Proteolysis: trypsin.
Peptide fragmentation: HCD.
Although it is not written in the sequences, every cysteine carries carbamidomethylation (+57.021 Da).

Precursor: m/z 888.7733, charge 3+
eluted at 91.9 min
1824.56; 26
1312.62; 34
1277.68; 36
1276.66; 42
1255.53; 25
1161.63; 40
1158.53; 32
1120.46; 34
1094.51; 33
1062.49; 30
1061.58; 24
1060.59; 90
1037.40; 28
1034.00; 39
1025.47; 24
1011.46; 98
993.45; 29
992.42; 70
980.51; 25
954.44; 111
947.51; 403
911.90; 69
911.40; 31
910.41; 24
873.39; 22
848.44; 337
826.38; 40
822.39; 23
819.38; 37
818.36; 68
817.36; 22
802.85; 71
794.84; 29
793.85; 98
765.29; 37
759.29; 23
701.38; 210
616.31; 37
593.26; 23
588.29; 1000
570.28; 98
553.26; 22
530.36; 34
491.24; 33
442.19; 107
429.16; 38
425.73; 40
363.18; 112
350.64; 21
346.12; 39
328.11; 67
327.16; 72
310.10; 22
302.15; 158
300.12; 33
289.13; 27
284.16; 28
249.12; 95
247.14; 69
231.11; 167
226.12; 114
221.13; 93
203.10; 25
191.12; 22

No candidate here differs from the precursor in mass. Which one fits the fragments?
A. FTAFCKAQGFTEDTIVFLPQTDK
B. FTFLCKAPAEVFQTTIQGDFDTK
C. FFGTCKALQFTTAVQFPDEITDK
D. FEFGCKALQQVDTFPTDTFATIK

Final answer: A, FTAFCKAQGFTEDTIVFLPQTDK.

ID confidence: 99%
Identified fragments:
a2 221.13
internal PQ 226.12
b2-H2O 231.11
internal VF 247.14
b2 249.12
internal CK 289.13
b3-H2O 302.15
internal PQT 327.16
internal TED-H2O 328.11
internal TED 346.12
y3 363.18
internal PQTD 442.19
y4 491.24
y5-H2O 570.28
y5 588.29
y6 701.38
b14-H2O++ 793.85
b14++ 802.85
b7 826.38
y7 848.44
y8 947.51
b8 954.44
b9-H2O 993.45
b9 1011.46
y9 1060.59
b10 1158.53
y10 1161.63
y11 1276.66